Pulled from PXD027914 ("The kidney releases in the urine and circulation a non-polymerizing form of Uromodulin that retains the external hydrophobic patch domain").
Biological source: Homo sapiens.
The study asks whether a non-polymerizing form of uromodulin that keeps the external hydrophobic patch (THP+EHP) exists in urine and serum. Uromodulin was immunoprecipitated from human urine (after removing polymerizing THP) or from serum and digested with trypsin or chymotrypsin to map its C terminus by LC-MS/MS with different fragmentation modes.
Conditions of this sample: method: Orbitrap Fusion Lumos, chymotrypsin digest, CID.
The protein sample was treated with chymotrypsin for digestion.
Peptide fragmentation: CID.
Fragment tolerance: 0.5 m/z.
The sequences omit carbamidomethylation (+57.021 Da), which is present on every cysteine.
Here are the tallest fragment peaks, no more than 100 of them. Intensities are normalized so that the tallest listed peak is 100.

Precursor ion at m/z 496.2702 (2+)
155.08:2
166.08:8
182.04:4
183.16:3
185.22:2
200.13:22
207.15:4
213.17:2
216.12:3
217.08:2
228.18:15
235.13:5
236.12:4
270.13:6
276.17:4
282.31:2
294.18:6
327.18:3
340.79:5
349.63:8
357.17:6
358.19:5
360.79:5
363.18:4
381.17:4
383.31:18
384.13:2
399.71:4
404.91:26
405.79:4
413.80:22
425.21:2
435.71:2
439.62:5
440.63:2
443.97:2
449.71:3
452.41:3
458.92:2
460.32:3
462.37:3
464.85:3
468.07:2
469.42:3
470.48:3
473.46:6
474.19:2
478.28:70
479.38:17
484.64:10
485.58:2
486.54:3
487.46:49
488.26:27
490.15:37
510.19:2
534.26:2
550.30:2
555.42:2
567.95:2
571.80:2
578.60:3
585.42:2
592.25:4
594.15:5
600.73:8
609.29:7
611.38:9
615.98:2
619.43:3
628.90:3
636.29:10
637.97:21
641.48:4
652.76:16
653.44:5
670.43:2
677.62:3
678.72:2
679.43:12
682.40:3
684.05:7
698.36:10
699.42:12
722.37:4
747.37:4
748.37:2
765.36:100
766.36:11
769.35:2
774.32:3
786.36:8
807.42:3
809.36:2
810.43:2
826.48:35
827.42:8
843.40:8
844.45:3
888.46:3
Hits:
  RIIGGNSQF, 0.99
PTMs: none
Calculated mass: 990.5247 Da
Error: +1.2 ppm
From protein: Protocadherin Fat 4 (FAT4, Q6V0I7)
Observed mass: 990.526 Da
Peptide ends: one end was not made by the enzyme
Fragment matches: y1 = 166.08, b2 = 270.13, y2-H2O = 276.17, y2 = 294.18, y3-H2O = 363.18, y3 = 381.17, b3 = 383.31, b3 M+1 = 384.13, b8 2+ = 413.80, y4-NH3 = 478.28, p-H2O 2+ = 487.46, y6 = 609.29, b6 = 611.38, b7 = 698.36, y7 = 722.37, b8 = 826.48, b8 M+1 = 827.42